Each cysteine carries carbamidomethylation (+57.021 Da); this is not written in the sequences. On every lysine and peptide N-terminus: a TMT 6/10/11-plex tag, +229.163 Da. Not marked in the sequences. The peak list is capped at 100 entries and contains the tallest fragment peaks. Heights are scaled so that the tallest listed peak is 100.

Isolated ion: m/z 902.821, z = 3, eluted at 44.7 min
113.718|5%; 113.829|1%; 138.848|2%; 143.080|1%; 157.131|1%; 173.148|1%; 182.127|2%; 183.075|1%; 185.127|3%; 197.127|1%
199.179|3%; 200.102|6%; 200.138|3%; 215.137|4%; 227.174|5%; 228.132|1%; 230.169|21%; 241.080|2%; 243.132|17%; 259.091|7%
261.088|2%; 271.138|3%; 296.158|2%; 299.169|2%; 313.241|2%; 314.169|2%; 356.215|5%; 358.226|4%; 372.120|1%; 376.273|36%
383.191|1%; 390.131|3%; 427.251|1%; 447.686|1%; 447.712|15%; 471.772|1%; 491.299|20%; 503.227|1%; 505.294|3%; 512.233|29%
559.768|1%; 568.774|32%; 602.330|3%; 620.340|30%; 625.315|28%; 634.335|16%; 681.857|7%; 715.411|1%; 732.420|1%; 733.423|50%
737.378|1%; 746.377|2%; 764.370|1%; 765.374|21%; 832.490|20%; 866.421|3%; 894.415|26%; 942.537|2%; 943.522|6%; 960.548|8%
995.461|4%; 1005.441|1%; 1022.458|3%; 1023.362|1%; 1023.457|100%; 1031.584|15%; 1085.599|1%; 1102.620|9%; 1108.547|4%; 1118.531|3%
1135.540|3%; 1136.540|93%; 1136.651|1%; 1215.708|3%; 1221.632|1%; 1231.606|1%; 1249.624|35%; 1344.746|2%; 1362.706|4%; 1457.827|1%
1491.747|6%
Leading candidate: QFEMEELILELAAQVLEDK (secure, 99%)
PTMs: only the fixed ones | Monoisotopic mass: 2705.4603 Da | Explained intensity: 81% | Backbone bonds with an ion: 18 of 18 | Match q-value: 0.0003 | Measured neutral mass: 2705.441 Da
Explained peaks: 143.080 (int(AA)), 157.131 (int(LA-CO)), 185.127 (int(LA)), 199.179 (int(LI-CO)), 200.102 (int(AQ)), 200.138 (int(QV-CO)), 215.137 (int(EL-CO)), 227.174 (int(LI)), 228.132 (int(QV)), 230.169 (intact tag), 241.080 (int(EE-H2O)), 243.132 (int(EL)), 259.091 (int(EE)), 261.088 (int(EM)), 271.138 (int(AAQ)), 296.158 (int(ELA-H2O)), 299.169 (int(AQV)), 314.169 (int(ELA)), 356.215 (int(ELI)), 358.226 (b1+), 372.120 (int(EME-H2O)), 376.273 (y1+), 390.131 (int(EME)), 427.251 (int(LELA)), 471.772 (y6-H2O++), 491.299 (y2+), 505.294 (b2+), 602.330 (y3-H2O+), 620.340 (y3+), 634.335 (b3+), 715.411 (y4-H2O+), 733.423 (y4+), 737.378 (a4+), 765.374 (b4+), 832.490 (y5+), 866.421 (a5+), 894.415 (b5+), 942.537 (y6-H2O+), 943.522 (y6-NH3+), 960.548 (y6+), 995.461 (a6+), 1005.441 (b6-H2O+), 1023.457 (b6+), 1031.584 (y7+), 1085.599 (y8-NH3+), 1102.620 (y8+), 1108.547 (a7+), 1118.531 (b7-H2O+), 1136.540 (b7+), 1215.708 (y9+), 1221.632 (a8+), 1231.606 (b8-H2O+), 1249.624 (b8+), 1344.746 (y10+), 1362.706 (b9+), 1457.827 (y11+), 1491.747 (b10+)

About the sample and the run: The digestion used trypsin. Fragmentation = HCD.